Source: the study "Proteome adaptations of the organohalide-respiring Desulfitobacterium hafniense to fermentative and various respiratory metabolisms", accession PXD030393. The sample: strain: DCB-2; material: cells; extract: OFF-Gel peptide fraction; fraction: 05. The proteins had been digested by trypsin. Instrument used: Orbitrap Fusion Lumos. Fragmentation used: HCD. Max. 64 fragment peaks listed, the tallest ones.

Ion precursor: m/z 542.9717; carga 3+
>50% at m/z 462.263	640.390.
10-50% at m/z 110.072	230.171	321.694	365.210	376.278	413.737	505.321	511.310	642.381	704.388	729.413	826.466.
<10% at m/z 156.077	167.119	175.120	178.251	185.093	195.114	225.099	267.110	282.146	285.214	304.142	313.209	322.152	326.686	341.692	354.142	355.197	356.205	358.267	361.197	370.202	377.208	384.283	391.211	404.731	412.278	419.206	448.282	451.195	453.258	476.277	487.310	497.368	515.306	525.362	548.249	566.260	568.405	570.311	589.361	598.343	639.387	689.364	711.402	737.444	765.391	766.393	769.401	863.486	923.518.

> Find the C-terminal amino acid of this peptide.
It is lysine (K).

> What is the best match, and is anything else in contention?
  [TMT6plex]-M[Oxidation]VLDPPSHEK[TMT6plex] - 99%

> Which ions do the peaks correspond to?
110.072,immonium H
167.119,int PP-CO
185.093,int PS
195.114,int PP
225.099,int SH
230.171,intact tag
267.110,int HE
282.146,int PPS
304.142,int PSH-H2O
321.694,y3++
322.152,int PSH
354.142,int SHE
356.205,y4-H2O++
358.267,y1-H2O
365.210,y4++
376.278,y1
377.208,b1
404.731,y5-H2O++
412.278,b2-CH4SO
413.737,y5++
419.206,int PPSH
448.282,a2
451.195,int PSHE
453.258,y6-H2O++
462.263,y6++
476.277,b2
487.310,y2-H2O
505.321,y2
525.362,b3-CH4SO
548.249,int PPSHE
589.361,b3
640.390,b4-CH4SO
642.381,y3
704.388,b4
711.402,y4-H2O
729.413,y4
737.444,b5-CH4SO
826.466,y5
923.518,y6

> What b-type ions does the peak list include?
b1, b2, b3 and b4.

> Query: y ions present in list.
y1, y2, y3, y4, y5 and y6.